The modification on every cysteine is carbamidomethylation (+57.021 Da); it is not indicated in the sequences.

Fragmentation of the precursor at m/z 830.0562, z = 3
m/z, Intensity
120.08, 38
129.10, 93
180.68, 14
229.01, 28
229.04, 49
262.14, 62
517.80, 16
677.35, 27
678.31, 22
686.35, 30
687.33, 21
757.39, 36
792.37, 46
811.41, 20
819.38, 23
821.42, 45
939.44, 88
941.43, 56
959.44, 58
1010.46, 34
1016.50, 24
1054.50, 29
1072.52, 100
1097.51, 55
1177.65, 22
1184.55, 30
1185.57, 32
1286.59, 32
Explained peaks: y2 (262.14), y6 (677.35), y7 (792.37), y8 (939.44), y10 (1097.51), y11 (1184.55), b6 (686.35), b7 (757.39), b9 (959.44), b10 (1072.52), b9-H2O (941.43), b10-H2O (1054.50), b11-H2O (1185.57), b12-H2O (1286.59), b13-H2O++ (687.33), imm F (120.08)
Plausible peptides:
- KDLNSQADSLMTSSAFDTSQVKD: 90%
Modifications: none | Elemental formula: C102H166N28O42S | Monoisotopic mass: 2487.1435 Da | Share of listed intensity explained: 66% | Species: Homo sapiens | Measured neutral mass: 2487.147 Da

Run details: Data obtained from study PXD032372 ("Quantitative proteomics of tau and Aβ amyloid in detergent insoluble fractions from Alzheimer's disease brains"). Source species: Homo sapiens. The sample: material: frontal cortex; clinical group: Alzheimer's disease. Proteins were subjected to digestion with Lys-N. The peptide ions were fragmented by HCD; the mass spectrometer was Orbitrap Eclipse.